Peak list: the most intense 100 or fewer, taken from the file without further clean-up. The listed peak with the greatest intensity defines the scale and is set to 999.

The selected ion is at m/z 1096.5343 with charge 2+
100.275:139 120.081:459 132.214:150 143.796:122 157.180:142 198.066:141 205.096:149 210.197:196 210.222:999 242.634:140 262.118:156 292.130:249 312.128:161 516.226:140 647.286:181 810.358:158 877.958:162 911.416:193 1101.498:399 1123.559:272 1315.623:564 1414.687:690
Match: STFNNTIVTITDTHGNAISW - 90%
PTMs: none
Theoretical neutral mass: 2191.0546 Da
Precursor error: -0.2 ppm
Matched intensity: 48%
Backbone bonds with an ion: 5 of 19
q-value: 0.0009
Organism: Bacillus subtilis
Cleavage: one end was not made by the enzyme
Order not shown by the fragments: S1-I7, T9-I10, T11-I18
Identified fragments: 205.10 [y1] | 292.13 [y2] | 1101.50 [y10] | 1315.62 [y12] | 1414.69 [y13] | 647.29 [b6-18] | 262.12 [internal-FN] | 120.08 [imm F]

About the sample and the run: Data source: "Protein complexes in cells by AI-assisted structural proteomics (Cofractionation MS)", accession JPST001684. The biological material was derived from Bacillus subtilis subsp. subtilis str. 168. Recorded for this sample: strain: 168. Protein digestion was performed with trypsin. Run on Q Exactive.